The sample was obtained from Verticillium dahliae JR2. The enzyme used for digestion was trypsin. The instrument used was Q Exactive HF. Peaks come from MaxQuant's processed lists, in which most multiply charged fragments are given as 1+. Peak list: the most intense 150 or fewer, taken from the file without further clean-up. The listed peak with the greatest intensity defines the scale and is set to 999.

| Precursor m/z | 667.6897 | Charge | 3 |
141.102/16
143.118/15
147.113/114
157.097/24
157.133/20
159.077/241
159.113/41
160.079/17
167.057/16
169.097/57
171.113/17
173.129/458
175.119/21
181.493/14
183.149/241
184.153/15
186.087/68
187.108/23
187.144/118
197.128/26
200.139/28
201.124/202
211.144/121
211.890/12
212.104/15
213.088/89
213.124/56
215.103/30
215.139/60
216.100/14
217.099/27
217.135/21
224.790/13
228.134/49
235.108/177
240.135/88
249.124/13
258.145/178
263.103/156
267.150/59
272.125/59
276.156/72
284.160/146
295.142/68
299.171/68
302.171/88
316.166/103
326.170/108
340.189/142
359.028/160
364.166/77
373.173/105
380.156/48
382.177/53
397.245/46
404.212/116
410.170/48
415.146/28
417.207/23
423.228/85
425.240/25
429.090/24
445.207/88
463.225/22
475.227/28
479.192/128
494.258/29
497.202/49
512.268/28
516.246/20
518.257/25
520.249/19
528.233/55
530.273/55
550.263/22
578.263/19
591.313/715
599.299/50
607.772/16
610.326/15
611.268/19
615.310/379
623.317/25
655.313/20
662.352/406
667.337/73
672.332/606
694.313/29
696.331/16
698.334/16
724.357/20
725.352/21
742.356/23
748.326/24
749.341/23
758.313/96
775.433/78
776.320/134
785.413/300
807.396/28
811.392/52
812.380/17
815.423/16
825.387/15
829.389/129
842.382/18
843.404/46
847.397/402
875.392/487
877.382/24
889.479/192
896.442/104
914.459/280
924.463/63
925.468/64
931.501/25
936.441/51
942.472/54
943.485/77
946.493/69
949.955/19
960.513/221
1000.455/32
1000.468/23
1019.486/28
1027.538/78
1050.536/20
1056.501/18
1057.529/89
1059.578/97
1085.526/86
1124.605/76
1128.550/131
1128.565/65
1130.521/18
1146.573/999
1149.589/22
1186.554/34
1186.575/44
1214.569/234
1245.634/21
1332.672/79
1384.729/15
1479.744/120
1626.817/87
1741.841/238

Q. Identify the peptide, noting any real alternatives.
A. SLTIDSPDIVANLAPAFEK [0.99]

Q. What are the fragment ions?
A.
147.113 y(1)
173.129 a(2)
201.124 b(2)
240.135 int APA
258.145 y(2)-H2O
276.156 y(2)
284.160 b(3)-H2O
299.171 int ANL
302.171 b(3)
316.166 int PAF
326.170 int PDI
397.245 b(4)-H2O
415.146 int DSPD
423.228 y(3)
425.240 int PDIV
445.207 int PAFE
494.258 y(4)
512.268 b(5)-H2O
530.273 b(5)
591.313 y(5)
599.299 b(6)-H2O
662.352 y(6)
775.433 y(7)
811.392 b(8)-H2O
829.389 b(8)
889.479 y(8)
924.463 b(9)-H2O
925.468 b(9)-H2O isotope
942.472 b(9)
943.485 y(9)-NH3
960.513 y(9)
1059.578 y(10)
1384.729 y(13)

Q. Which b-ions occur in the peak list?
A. b2, b3, b5, b8 and b9.

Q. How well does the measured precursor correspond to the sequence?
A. Theory gives m/z 667.6895; the error is then +0.3 ppm.